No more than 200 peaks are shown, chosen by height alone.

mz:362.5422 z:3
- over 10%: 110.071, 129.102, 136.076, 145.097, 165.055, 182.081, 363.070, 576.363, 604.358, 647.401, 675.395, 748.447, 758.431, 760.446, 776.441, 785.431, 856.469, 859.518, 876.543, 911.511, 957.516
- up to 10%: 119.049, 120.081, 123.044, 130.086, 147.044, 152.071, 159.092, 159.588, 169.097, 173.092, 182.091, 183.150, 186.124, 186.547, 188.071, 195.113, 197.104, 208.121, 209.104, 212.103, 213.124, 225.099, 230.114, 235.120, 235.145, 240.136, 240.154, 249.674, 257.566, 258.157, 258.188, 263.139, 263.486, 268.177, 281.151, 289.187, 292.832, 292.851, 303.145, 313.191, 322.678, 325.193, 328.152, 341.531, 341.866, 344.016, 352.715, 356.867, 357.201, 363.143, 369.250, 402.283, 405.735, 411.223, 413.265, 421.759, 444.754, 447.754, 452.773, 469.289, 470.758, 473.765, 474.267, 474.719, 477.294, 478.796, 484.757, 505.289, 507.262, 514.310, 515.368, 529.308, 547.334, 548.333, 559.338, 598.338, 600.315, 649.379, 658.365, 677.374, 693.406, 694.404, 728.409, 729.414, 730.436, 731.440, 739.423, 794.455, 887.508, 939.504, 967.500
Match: KTAGKRYVY (prob. 99%)
PTMs: none | Precursor error: +1.7 ppm | Cleavages seen: 7 of 8 | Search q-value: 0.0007 | Organism: Homo sapiens | Precursor neutral mass: 1084.605 Da | Residues whose order the peaks leave open: R6-Y7
Explained peaks:
| m/z | ion |
|---|---|
| 785.431 | y6 |
| 136.076 | imm(Y) |
| 957.516 | y8 |
| 856.469 | y7 |
| 182.081 | y1 |
| 728.409 | y5 |
| 939.504 | y8-H2O |
| 887.508 | b8-NH3 |
| 356.867 | parent-NH3³⁺ |
| 600.315 | y4 |
| 452.773 | b8²⁺ |
| 547.334 | int(KRYV) |
| 235.145 | b5-NH3²⁺ |
| 213.124 | b2-NH3 |
| 281.151 | y2 |
| 505.289 | int(GKRY) |
| 413.265 | int(AGKR) |
| 313.191 | b6-NH3²⁺ |
| 263.139 | y2-H2O |
| 212.103 | int(TAG-H2O) |
| 230.114 | int(TAG) |
| 548.333 | int(KRYV) M+1 |
| 729.414 | y5 M+1 |

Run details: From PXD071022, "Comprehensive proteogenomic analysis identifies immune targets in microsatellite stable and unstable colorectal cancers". The material is from Homo sapiens. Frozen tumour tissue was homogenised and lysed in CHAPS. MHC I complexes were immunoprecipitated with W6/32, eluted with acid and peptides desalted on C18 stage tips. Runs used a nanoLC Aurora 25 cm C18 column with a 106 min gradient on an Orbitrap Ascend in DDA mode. The peptides went into the measurement without being digested by a protease. Recorded on Orbitrap Ascend.